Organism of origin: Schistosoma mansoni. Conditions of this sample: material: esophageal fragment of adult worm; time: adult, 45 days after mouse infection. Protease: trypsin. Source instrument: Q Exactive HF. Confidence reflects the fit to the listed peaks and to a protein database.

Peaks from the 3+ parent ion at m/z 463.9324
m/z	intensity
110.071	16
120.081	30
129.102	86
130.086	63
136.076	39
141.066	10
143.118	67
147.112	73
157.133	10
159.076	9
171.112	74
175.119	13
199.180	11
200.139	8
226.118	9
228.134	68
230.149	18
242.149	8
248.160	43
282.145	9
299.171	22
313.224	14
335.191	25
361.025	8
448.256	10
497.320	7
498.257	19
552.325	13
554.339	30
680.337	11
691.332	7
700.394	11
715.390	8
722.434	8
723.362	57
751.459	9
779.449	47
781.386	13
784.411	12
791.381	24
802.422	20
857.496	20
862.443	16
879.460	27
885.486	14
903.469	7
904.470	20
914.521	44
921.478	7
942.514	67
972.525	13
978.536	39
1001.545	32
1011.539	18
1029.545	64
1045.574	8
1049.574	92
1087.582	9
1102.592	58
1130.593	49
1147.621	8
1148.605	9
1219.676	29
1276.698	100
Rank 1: LGGLAVRPQYSTK
Estimated confidence: almost certain
Modified residues: none; Elemental formula: C62H104N18O18; Precursor mass error: -1.6 ppm; Residues the ladder does not order: P8-Q9
Peak annotations: 129.102 y1-H2O+, 130.086 y1-NH3+, 136.076 Imm-Y, 143.118 a2+, 147.112 y1+, 171.112 b2+, 200.139 a3+, 226.118 internal PQ, 228.134 b3+, 230.149 y2-H2O+, 242.149 internal GLA, 248.160 y2+, 299.171 internal GGLA, 335.191 y3+, 498.257 y4+, 723.362 y6+, 862.443 y7-NH3+, 879.460 y7+, 978.536 y8+, 1049.574 y9+, 1219.676 y11+, 1276.698 y12+